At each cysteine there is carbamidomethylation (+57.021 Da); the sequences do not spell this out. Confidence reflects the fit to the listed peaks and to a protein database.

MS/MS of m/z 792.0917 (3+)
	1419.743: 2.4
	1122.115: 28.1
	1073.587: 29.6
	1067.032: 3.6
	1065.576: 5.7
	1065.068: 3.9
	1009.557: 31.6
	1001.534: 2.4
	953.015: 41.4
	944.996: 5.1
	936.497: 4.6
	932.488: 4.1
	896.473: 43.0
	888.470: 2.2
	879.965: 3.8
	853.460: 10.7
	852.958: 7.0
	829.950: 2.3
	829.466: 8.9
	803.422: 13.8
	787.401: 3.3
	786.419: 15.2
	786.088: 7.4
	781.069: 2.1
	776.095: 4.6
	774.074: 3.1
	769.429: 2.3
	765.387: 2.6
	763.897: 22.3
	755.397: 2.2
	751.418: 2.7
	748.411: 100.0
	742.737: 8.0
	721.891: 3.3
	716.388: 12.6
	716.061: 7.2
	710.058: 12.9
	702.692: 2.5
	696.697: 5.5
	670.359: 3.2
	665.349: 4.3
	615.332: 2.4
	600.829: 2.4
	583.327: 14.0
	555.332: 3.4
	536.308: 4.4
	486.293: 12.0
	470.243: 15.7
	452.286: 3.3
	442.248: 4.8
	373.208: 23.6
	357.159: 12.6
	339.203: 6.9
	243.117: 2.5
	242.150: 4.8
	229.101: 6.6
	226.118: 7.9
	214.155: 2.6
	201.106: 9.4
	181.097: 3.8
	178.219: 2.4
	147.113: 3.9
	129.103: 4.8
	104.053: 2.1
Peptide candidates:
1. MPQLLSVYLEENKLTELPEK	confident
PTMs: none | Chemical formula: C107H176N24O34S | Calculated mass: 2373.2501 Da | Cleavages seen: 17 of 19 | Observed mass: 2373.253 Da
Identified fragments:
	1419.743: 2.4 unknown
	1122.115: 28.1 y19(2+)
	1073.587: 29.6 y18(2+)
	1067.032: 3.6 unknown
	1065.576: 5.7 y18-NH3(2+) iso1
	1065.068: 3.9 y18-NH3(2+)
	1009.557: 31.6 y17(2+)
	1001.534: 2.4 b17(2+)
	953.015: 41.4 y16(2+)
	944.996: 5.1 b16(2+)
	936.497: 4.6 unknown
	932.488: 4.1 b8
	896.473: 43.0 y15(2+)
	888.470: 2.2 unknown
	879.965: 3.8 unknown
	853.460: 10.7 y14(2+) iso1
	852.958: 7.0 y14(2+)
	829.950: 2.3 b14(2+)
	829.466: 8.9 y7
	803.422: 13.8 y13(2+)
	787.401: 3.3 unknown
	786.419: 15.2 parent-NH3(3+)
	786.088: 7.4 parent-H2O(3+)
	781.069: 2.1 unknown
	776.095: 4.6 unknown
	774.074: 3.1 unknown
	769.429: 2.3 b7
	765.387: 2.6 unknown
	763.897: 22.3 unknown
	755.397: 2.2 unknown
	751.418: 2.7 b7-H2O
	748.411: 100.0 y19(3+)
	742.737: 8.0 unknown
	721.891: 3.3 y12(2+)
	716.388: 12.6 y6
	716.061: 7.2 y18(3+)
	710.058: 12.9 unknown
	702.692: 2.5 unknown
	696.697: 5.5 unknown
	670.359: 3.2 b6
	665.349: 4.3 y11(2+)
	615.332: 2.4 y5
	600.829: 2.4 y10(2+)
	583.327: 14.0 b5
	555.332: 3.4 a5
	536.308: 4.4 y9(2+)
	486.293: 12.0 y4
	470.243: 15.7 b4
	452.286: 3.3 int PQLL
	442.248: 4.8 a4
	373.208: 23.6 y3
	357.159: 12.6 b3
	339.203: 6.9 int PQL
	243.117: 2.5 unknown
	242.150: 4.8 int QL
	229.101: 6.6 b2
	226.118: 7.9 int PQ
	214.155: 2.6 int QL-CO
	201.106: 9.4 a2
	181.097: 3.8 unknown
	178.219: 2.4 unknown
	147.113: 3.9 y1
	129.103: 4.8 y1-H2O
	104.053: 2.1 immonium M

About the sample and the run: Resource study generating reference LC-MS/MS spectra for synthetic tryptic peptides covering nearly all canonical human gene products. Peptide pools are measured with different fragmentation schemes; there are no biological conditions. Sample details: run type: standard. Which fragmentation method? HCD. Source: synthetic peptides.